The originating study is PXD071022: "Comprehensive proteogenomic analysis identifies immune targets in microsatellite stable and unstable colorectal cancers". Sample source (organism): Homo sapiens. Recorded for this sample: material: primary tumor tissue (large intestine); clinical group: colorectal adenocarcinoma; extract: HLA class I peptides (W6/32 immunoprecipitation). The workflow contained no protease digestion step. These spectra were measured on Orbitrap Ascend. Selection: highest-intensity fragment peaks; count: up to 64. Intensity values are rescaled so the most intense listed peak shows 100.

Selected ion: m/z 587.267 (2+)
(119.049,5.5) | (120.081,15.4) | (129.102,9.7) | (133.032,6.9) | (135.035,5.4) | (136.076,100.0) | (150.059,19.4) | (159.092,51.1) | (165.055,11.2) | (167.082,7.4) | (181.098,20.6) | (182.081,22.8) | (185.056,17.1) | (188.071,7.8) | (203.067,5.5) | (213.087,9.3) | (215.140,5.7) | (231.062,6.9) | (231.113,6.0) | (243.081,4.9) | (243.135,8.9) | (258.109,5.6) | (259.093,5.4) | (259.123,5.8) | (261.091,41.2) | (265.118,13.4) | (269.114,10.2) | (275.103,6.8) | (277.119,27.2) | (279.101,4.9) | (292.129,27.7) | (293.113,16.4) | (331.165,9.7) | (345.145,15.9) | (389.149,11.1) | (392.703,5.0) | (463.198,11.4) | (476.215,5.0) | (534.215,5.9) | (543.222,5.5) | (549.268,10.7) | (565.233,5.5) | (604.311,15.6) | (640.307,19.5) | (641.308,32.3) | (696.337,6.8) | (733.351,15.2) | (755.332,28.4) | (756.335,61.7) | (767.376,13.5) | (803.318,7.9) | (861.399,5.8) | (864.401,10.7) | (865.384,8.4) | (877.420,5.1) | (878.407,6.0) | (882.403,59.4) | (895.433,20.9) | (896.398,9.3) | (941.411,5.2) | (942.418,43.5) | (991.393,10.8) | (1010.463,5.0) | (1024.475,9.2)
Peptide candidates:
* YQKEFAQEM | 0.99
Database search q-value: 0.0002 | Protein's organism: Homo sapiens | Neutral mass: 1172.519 Da | Residues whose order the peaks leave open: K3-E4
Marked peaks: {"150.06": "y1", "279.10": "y2", "882.40": "y7", "1010.46": "y8", "292.13": "b2", "549.27": "b4", "696.34": "b5", "767.38": "b6", "895.43": "b7", "1024.48": "b8", "261.09": "y2-H2O", "389.15": "y3-H2O", "864.40": "y7-H2O", "865.38": "y7-NH3", "275.10": "b2-NH3", "877.42": "b7-H2O", "878.41": "b7-NH3", "476.22": "internal EFAQ", "120.08": "imm. F", "136.08": "imm. Y"}